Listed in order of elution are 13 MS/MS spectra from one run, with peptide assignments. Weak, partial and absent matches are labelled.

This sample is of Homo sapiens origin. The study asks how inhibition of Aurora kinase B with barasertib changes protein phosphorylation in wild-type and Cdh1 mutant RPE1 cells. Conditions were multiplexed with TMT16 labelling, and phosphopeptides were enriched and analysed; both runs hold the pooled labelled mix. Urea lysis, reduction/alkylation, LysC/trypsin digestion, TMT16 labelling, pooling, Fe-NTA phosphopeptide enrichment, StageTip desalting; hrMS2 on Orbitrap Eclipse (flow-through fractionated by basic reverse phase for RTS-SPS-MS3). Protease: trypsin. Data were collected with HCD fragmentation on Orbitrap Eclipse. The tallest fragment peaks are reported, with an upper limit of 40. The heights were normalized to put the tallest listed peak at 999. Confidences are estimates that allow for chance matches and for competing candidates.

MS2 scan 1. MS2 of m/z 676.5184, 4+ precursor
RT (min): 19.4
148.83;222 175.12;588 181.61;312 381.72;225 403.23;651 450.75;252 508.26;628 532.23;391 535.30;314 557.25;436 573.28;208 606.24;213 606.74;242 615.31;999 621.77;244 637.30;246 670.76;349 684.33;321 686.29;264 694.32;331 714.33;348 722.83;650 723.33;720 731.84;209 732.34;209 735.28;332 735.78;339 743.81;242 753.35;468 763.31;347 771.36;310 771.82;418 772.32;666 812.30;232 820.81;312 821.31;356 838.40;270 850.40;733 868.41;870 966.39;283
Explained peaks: 175.12: y1 +R, 403.23: y3 +LD, 615.31: y5 +PD, 966.39: y8 +PSS(+79.97), 532.23: y9^2+ +P, 535.30: b2 +(+304.21)-TE, 381.72: b4^2+ +AR, 606.24: b7^2+ +S(+79.97)S(+79.97)D, 670.76: b8^2+ +E, 735.28: b9^2+ +E, 820.81: b11^2+ +NG, 684.33: y6-98, 771.36: y7-98, 868.41: y8-98, 557.25: b7-98^2+, 621.77: b8-98^2+, 686.29: b9-98^2+, 771.82: b11-98^2+, 812.30: b11-17^2+, 606.74: b7^2+ iso1, 735.78: b9^2+ iso1, 772.32: b11-98^2+ iso1, 821.31: b11^2+ iso1
Putative peptide: (+304.21)-TEARS(+79.97)S(+79.97)DEENGPPSS(+79.97)PDLDR
ID confidence: probable
Chemical formula: C93[13C]7H163N28[15N]2O51P3; Error: -1.0 ppm; Backbone bonds with an ion: 10 of 19; Source protein: Proline-rich AKT1 substrate 1 (AKT1S1, Q96B36); Residues: 198-217

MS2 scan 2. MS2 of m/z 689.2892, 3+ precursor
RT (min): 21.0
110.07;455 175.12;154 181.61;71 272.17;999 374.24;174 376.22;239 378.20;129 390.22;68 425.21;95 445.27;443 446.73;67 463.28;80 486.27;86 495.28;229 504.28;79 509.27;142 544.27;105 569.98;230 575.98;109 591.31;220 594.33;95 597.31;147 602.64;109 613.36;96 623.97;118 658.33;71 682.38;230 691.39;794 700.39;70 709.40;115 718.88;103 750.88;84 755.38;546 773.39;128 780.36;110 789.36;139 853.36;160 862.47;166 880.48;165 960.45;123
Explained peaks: 175.12: y1 +R, 272.17: y2 +P, 853.36: y7, 658.33: y6-98, 755.38: y7-98, 789.36: y7-64, 378.20: y7-98^2+, 446.73: y8-98^2+, 445.27: b2-98, 613.36: b4-98, 700.39: b5-98, 780.36: b5-18, 110.07: imm. H
Putative peptide: (+304.21)-S(+79.97)APASPT(+79.97)HPGLM(+15.99)S(+79.97)PR
ID confidence: uncertain
Competing matches: (+304.21)-S(+79.97)APAS(+79.97)PTHPGLM(+15.99)S(+79.97)PR [outside chance]; (+304.21)-SAPAS(+79.97)PT(+79.97)HPGLM(+15.99)S(+79.97)PR [outside chance]
Source protein: Forkhead box protein K1 (FOXK1, P85037); Residues: 416-430

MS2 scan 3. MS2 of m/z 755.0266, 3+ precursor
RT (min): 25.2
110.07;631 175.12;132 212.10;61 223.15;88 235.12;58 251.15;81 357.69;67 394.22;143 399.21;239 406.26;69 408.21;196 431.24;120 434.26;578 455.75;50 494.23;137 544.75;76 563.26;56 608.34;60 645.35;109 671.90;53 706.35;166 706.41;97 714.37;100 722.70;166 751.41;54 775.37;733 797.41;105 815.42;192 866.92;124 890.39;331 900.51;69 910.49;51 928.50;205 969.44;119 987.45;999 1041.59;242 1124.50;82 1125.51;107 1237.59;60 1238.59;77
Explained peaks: 175.12: y1 +R, 431.24: y4 +QGA, 775.37: y8, 434.26: b1 +(+304.21)-E, 645.35: b3 +PN, 969.44: y10-17, 714.37: b4-98, 815.42: b5-98, 928.50: b6-98, 1041.59: b7-98, 406.26: a1, 212.10: internal PN, 223.15: internal LH-28, 235.12: internal HP, 251.15: internal LH, 110.07: imm. H
Putative peptide: (+304.21)-EPNS(+79.97)TILHPNGGTEQGAR as its M+1 isotope
ID confidence: probable
Chemical formula: C85[13C]7H150N27[15N]2O35P; Backbone bonds with an ion: 5 of 17

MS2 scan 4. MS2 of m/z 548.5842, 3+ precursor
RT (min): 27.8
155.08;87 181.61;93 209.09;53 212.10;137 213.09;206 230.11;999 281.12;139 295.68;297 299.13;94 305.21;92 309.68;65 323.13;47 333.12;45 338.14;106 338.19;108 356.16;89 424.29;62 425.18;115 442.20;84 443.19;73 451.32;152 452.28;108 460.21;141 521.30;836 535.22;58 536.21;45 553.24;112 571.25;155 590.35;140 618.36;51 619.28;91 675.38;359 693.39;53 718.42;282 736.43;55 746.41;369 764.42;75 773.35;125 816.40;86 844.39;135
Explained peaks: 230.11: y2 +PN, 452.28: b1 +(+304.21)-F, 619.28: b2 +S(+79.97), 773.35: b4 +PG, 844.39: b5 +A, 212.10: y2-18, 213.09: y2-17, 571.25: y6-18, 521.30: b2-98, 618.36: b3-98, 675.38: b4-98, 746.41: b5-98, 424.29: a1, 816.40: a5, 155.08: internal PG, 299.13: internal PGGS, 356.16: internal PGGSG, 443.19: internal PGGSGS, 305.21: intact tag
Putative peptide: (+304.21)-FS(+79.97)PGAPGGSGSQPN
ID confidence: probable
Chemical formula: C61[13C]7H104N17[15N]2O26P; Error: -0.3 ppm; Backbone bonds with an ion: 5 of 13; Source protein: Zyxin (ZYX, Q15942); Residues: 280-293

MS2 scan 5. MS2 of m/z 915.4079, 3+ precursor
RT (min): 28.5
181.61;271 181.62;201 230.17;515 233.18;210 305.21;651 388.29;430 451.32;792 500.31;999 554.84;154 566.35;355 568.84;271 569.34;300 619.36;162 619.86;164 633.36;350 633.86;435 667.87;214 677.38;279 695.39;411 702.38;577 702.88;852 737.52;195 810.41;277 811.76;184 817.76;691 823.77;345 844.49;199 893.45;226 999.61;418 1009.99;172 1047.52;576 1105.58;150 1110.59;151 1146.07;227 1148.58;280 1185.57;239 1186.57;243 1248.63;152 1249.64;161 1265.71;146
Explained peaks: 451.32: y1 +K(+304.21), 566.35: y2 +D, 695.39: y3 +E, 810.41: y4 +D, 737.52: b1 +(+304.21)-K(+304.21), 999.61: b3 +FD, 500.31: b3^2+, 568.84: b4^2+ +H, 1265.71: b5 +E, 633.36: b5^2+, 677.38: y3-18, 893.45: y5-98, 1047.52: y7-98, 667.87: b6-98^2+, 305.21: intact tag, 569.34: b4^2+ iso1, 633.86: b5^2+ iso1
Putative peptide: (+304.21)-K(+304.21)FDHES(+79.97)S(+79.97)PGT(+79.97)DEDK(+304.21)
ID confidence: secure
Chemical formula: C90[13C]21H176N21[15N]6O46P3; Error: +0.6 ppm; Backbone bonds with an ion: 8 of 13; Source protein: Peptidyl-prolyl cis-trans isomerase G (PPIG, Q13427); Residues: 739-752

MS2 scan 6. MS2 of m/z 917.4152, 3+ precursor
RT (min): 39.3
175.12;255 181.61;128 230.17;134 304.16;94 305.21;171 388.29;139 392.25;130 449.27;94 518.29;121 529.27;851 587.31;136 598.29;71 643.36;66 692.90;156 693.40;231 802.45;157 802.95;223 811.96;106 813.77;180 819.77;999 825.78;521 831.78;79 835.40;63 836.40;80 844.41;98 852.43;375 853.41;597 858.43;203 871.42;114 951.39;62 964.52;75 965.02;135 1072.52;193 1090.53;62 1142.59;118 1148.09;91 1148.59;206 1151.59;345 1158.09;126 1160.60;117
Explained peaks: 175.12: y1 +R, 304.16: y2 +E, 529.27: y4 +PQ, 951.39: y8, 392.25: b1 +(+304.21)-S, 449.27: b2 +G, 598.29: y5-98, 853.41: y8-98, 643.36: y9-98^2+, 692.90: y10-98^2+, 518.29: b3-98, 305.21: intact tag, 693.40: y10-98^2+ iso1
Putative peptide: (+304.21)-SGS(+79.97)S(+79.97)QELDVK(+304.21)PSAS(+79.97)PQER
ID confidence: secure
Chemical formula: C93[13C]14H181N26[15N]4O47P3; Error: -0.8 ppm; Backbone bonds with an ion: 6 of 17; Source protein: Serine/arginine repetitive matrix protein 2 (SRRM2, Q9UQ35); Residues: 1539-1556

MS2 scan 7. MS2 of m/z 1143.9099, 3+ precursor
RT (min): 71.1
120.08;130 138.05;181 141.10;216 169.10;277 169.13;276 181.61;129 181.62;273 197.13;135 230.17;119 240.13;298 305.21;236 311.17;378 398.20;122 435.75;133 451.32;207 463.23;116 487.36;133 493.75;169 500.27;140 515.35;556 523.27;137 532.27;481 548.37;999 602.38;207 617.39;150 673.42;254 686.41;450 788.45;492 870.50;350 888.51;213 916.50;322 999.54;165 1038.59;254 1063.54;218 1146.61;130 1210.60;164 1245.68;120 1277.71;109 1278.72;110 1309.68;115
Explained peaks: 451.32: y1 +K(+304.21), 548.37: y2 +P, 493.75: y6^2+, 515.35: b2 +(+304.21)-PI, 602.38: b3 +S, 673.42: b4 +A, 788.45: b5 +D, 916.50: b6 +Q, 1063.54: b7 +M(+15.99), 1210.60: b8 +F, 1309.68: b9 +V, 617.39: y3-98, 888.51: y6-98, 999.54: b7-64, 1146.61: b8-64, 1245.68: b9-64, 487.36: a2, 141.10: internal AP-28, 169.10: internal AP, 169.13: internal PV-28, 197.13: internal PV, 240.13: internal APA, 311.17: internal PVN, 398.20: internal PVNS, 120.08: imm. F, 305.21: intact tag
Putative peptide: (+304.21)-PISADQM(+15.99)FVSAPVNSTAPAAPAPSSS(+79.97)PK(+304.21)
ID confidence: probable
Chemical formula: C135[13C]14H240N33[15N]4O50PS; Error: -3.1 ppm; Backbone bonds with an ion: 11 of 27; Source protein: Zinc finger protein 592 (ZNF592, Q92610); Residues: 655-682

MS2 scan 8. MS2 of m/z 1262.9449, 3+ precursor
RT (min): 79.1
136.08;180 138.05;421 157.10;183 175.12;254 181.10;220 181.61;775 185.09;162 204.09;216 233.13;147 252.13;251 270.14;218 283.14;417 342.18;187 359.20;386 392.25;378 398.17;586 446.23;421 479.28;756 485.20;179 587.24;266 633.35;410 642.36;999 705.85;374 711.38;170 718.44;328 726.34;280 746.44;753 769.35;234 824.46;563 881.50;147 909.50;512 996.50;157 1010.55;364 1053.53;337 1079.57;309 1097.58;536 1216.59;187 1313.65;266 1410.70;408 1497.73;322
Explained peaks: 175.12: y1 +R, 359.20: y3 +PS, 446.23: y4 +S, 642.36: y6 +PV, 392.25: b1 +(+304.21)-S, 479.28: b2 +S, 633.35: b4 +PG, 746.44: b5 +L, 909.50: b6 +Y, 1010.55: b7 +T, 1097.58: b8 +S, 342.18: y3-17, 711.38: y7-98, 824.46: y8-98, 996.50: y10-98, 1053.53: y11-98, 1216.59: y12-98, 1313.65: y13-98, 1410.70: y14-98, 705.85: y14-98^2+, 1497.73: y15-98, 1079.57: b8-18, 718.44: a5, 881.50: a6, 157.10: internal SP-28, 185.09: internal SP, 252.13: internal PTA-18, 270.14: internal PTA, 283.14: internal PGQ, 398.17: internal PGQD, 485.20: internal PGQDS, 587.24: internal PPYGGD, 136.08: imm. Y
Putative peptide: (+304.21)-SSPGLYTSPGQDSLQPTAVSPPYGGDIS(+79.97)PVSPSR as its M+1 isotope
ID confidence: secure
Chemical formula: C156[13C]7H255N40[15N]2O59P; Backbone bonds with an ion: 11 of 33; Source protein: Synaptopodin (SYNPO, Q8N3V7); Residues: 863-896

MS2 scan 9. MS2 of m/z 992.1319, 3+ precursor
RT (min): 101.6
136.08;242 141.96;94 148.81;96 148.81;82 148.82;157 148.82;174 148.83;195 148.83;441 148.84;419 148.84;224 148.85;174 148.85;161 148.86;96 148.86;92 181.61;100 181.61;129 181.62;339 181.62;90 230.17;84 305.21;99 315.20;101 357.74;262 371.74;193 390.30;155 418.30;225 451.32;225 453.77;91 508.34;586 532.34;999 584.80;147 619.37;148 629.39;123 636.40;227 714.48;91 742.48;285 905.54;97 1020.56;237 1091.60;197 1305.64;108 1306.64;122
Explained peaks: 451.32: y1 +K(+304.21), 508.34: y2 +G, 636.40: y3 +Q, 418.30: b1 +(+304.21)-I, 532.34: b2 +N, 629.39: b3 +P, 742.48: b4 +I, 905.54: b5 +Y, 1020.56: b6 +D, 1091.60: b7 +A, 619.37: y3-17, 390.30: a1, 714.48: a4, 136.08: imm. Y, 305.21: intact tag
Putative peptide: (+304.21)-INPIYDALS(+79.97)YSS(+79.97)PSDSYQGK(+304.21) as its M+1 isotope
ID confidence: outside chance
Competing matches: (+304.21)-INPIYDALSYSS(+79.97)PSDS(+79.97)YQGK(+304.21) as its M+1 isotope [outside chance]; (+304.21)-INPIYDALSYS(+79.97)S(+79.97)PSDSYQGK(+304.21) as its M+1 isotope [outside chance]; (+304.21)-INPIYDALSYSS(+79.97)PS(+79.97)DSYQGK(+304.21) as its M+1 isotope [outside chance]

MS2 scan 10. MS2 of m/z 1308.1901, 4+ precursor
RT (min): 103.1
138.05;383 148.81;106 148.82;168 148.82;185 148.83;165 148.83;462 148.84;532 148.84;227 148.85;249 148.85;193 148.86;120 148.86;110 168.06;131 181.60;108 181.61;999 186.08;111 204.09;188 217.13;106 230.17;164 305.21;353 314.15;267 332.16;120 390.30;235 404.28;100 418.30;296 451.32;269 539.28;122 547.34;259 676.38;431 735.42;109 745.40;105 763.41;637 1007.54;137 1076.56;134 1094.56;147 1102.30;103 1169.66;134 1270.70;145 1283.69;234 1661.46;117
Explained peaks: 451.32: y1 +K(+304.21), 418.30: b1 +(+304.21)-I, 547.34: b2 +E, 676.38: b3 +E, 763.41: b4 +S, 1007.54: b6 +PF, 1094.56: b7 +S, 1169.66: y8-98, 745.40: b4-18, 1076.56: b7-18, 390.30: a1, 735.42: a4, 314.15: internal SPF-18, 332.16: internal SPF, 305.21: intact tag
Putative peptide: (+304.21)-IEESPFSVEESSTTPC(+57.02)PLLTGGRPLPTLEVK(+304.21)PPDRPSS(+79.97)K(+304.21) as its M+2 isotope
ID confidence: outside chance
Competing matches: (+304.21)-IEESPFSVEESSTTPC(+57.02)PLLTGGRPLPTLEVK(+304.21)PPDRPS(+79.97)SK(+304.21) as its M+2 isotope [outside chance]

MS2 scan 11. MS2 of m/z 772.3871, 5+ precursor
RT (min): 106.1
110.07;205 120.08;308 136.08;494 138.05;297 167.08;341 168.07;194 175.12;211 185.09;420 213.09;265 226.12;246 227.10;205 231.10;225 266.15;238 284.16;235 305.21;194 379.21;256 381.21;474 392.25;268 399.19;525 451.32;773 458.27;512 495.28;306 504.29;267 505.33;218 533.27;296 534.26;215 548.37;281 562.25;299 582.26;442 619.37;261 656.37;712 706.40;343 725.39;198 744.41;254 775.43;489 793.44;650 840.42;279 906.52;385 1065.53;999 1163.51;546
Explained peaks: 175.12: y1 +R, 458.27: y4 +PSV, 656.37: y6 +PT, 1163.51: y10, 582.26: y10^2+, 392.25: b1 +(+304.21)-S, 505.33: b2 +L, 619.37: b4 +GG, 706.40: b5 +S, 793.44: b6 +S, 906.52: b7 +L, 725.39: y7-98, 840.42: y8-98, 1065.53: y10-98, 533.27: y10-98^2+, 775.43: b6-18, 167.08: internal PS-18, 185.09: internal PS, 213.09: internal TE-18, 226.12: internal PQ, 231.10: internal TE, 266.15: internal PSV-18, 284.16: internal PSV, 399.19: internal PSVD, 562.25: internal PSVDY, 136.08: imm. Y, 305.21: intact tag
Putative peptide: (+304.21)-SLGGSSLTETEAAPSLTLPSVDYIPQDS(+79.97)PTPSVR as its M+1 isotope
ID confidence: probable
Chemical formula: C158[13C]7H268N39[15N]2O62P; Backbone bonds with an ion: 10 of 33; Source protein: Uncharacterized protein C6orf132 (C6orf132, Q5T0Z8); Residues: 531-564

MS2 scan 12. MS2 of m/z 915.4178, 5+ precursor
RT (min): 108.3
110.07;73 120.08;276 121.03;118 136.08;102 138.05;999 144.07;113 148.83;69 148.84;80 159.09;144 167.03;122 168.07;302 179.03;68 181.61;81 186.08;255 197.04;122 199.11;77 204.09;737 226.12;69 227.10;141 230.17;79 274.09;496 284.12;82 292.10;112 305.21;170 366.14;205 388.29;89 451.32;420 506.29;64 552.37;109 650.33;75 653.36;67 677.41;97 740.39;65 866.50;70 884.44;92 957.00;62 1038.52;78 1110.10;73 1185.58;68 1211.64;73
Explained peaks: 451.32: y1 +K(+304.21), 677.41: y3 +PE, 506.29: b2 +(+304.21)-SN, 653.36: b3 +F, 740.39: b4 +S, 884.44: b6 +SG, 1038.52: b8 +PG, 1185.58: b9 +F, 284.12: internal PAD, 120.08: imm. F, 136.08: imm. Y, 159.09: imm. W, 305.21: intact tag
Putative peptide: (+304.21)-SNFSSGPGFPEYGYPADTVWPAMEQVSS(+79.97)RPTS(+79.97)PEK(+304.21) as its M+2 isotope
ID confidence: outside chance
Competing matches: (+304.21)-SNFSSGPGFPEYGYPADTVWPAMEQVSSRPT(+79.97)S(+79.97)PEK(+304.21) as its M+2 isotope [outside chance]; (+304.21)-SNFSSGPGFPEYGYPADTVWPAMEQVS(+79.97)SRPTS(+79.97)PEK(+304.21) as its M+2 isotope [outside chance]; (+304.21)-SNFSSGPGFPEYGYPADT(+79.97)VWPAMEQVSSRPTS(+79.97)PEK(+304.21) as its M+2 isotope [outside chance]

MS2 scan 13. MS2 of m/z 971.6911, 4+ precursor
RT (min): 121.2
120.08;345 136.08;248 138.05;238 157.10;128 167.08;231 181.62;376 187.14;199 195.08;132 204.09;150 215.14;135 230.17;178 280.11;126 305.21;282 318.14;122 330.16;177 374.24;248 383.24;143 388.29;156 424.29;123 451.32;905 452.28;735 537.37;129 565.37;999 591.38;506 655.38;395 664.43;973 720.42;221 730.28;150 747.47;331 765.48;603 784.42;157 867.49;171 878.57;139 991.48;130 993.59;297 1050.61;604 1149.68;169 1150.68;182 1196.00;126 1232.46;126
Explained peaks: 451.32: y1 +K(+304.21), 655.38: y3 +GM(+15.99), 784.42: y4 +E, 452.28: b1 +(+304.21)-F, 565.37: b2 +I, 664.43: b3 +V, 765.48: b4 +T, 878.57: b5 +L, 993.59: b6 +D, 1050.61: b7 +G, 1149.68: b8 +V, 591.38: y3-64, 720.42: y4-64, 867.49: y5-64, 747.47: b4-18, 424.29: a1, 537.37: a2, 157.10: internal GV, 187.14: internal TL-28, 215.14: internal TL, 318.14: internal PGY, 330.16: internal TLD, 120.08: imm. F, 136.08: imm. Y, 305.21: intact tag, 1150.68: b8 iso1
Putative peptide: (+304.21)-FIVTLDGVPS(+79.97)PPGYMSDQEEDMC(+57.02)FEGM(+15.99)K(+304.21)
ID confidence: favoured
Competing matches: (+304.21)-FIVTLDGVPSPPGYMS(+79.97)DQEEDMC(+57.02)FEGM(+15.99)K(+304.21) [outside chance]
Source protein: Zinc finger CCCH domain-containing protein 14 (ZC3H14, Q6PJT7); Residues: 518-545